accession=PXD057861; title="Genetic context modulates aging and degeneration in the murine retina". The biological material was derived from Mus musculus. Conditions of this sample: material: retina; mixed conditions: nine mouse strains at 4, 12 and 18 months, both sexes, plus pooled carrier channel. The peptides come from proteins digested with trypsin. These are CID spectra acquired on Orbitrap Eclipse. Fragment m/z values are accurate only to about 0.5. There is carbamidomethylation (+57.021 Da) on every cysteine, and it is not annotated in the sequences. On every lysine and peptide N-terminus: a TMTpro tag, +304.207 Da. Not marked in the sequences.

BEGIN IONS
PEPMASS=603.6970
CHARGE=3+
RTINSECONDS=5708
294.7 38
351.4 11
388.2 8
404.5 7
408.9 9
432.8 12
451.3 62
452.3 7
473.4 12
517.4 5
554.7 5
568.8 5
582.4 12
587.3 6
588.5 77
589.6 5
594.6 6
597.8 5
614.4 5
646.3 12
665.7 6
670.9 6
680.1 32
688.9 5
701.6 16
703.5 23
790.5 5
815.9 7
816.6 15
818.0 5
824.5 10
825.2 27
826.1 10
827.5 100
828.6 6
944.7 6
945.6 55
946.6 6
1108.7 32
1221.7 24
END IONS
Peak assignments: 451.3 = y1 +K | 588.5 = y2 +H | 294.7 = y2^2 | 701.6 = y3 +L | 351.4 = y3^2 | 432.8 = y4^2 +Y | 582.4 = y7^2 +GLE | 404.5 = b1 +V | 517.4 = b2 +L | 646.3 = b3 +E | 816.6 = b5 +GL | 408.9 = b5^2 | 945.6 = b6 +E | 473.4 = b6^2 | 1108.7 = b7 +Y | 1221.7 = b8 +L | 680.1 = b9^2 +H | 670.9 = b9-H2O^2 | 703.5 = b4 or y9^2 | 597.8 = prec-H2O^3 | 452.3 = y1 iso1 | 589.6 = y2 iso1 | 946.6 = b6 iso1
Interpretation: VLEGLEYLHK
Probability correct: 99%
Also possible: none found
Elemental formula: C72[13C]14H139N15[15N]4O22
Theoretical neutral mass: 1808.0693 Da
Precursor error: -0.1 ppm
Cleavages seen: 8 of 9
Termini: one end was not made by the enzyme
Residues the ladder does not order: G4-L5